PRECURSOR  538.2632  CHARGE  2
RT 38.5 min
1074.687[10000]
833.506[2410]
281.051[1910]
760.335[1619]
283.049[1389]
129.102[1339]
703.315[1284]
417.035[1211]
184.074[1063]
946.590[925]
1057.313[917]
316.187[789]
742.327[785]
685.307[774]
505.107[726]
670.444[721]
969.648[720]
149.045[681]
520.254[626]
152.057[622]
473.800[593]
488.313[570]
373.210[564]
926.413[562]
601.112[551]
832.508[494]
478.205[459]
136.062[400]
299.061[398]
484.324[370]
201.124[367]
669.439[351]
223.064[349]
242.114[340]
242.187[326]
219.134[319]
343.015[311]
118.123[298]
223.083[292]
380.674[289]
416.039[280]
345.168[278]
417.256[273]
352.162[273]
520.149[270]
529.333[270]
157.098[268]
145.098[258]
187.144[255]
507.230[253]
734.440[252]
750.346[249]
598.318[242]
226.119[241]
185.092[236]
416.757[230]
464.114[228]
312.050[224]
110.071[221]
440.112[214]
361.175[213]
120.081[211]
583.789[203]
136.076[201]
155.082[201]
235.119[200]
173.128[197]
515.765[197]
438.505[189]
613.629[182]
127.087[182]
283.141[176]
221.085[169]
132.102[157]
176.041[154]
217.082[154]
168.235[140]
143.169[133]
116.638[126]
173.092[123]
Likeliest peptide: HPQDPQGPSL
Probability: 99%
Theoretical neutral mass: 1074.5094 Da
Bond coverage: 6 of 9
Order not fixed by the main ion series: H1-P2, Q3-D4, P5-Q6
Assignments: 132.10 (y1 +L), 219.13 (y2 +S), 316.19 (y3 +P), 373.21 (y4 +G), 598.32 (y6 +PQ), 235.12 (b2 +HP), 478.21 (b4 +QD), 703.32 (b6 +PQ), 352.16 (b6^2), 760.34 (b7 +G), 380.67 (b7^2), 201.12 (y2-18), 345.17 (b3-18), 685.31 (b6-18), 742.33 (b7-18), 926.41 (b9-18), 110.07 (H immonium)

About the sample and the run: Organism: Homo sapiens. Recorded for this sample: material: primary tumor tissue (rectum); clinical group: rectum adenocarcinoma; extract: HLA class I peptides (W6/32 immunoprecipitation). The workflow contained no protease digestion step. Spectrometer: Orbitrap Ascend.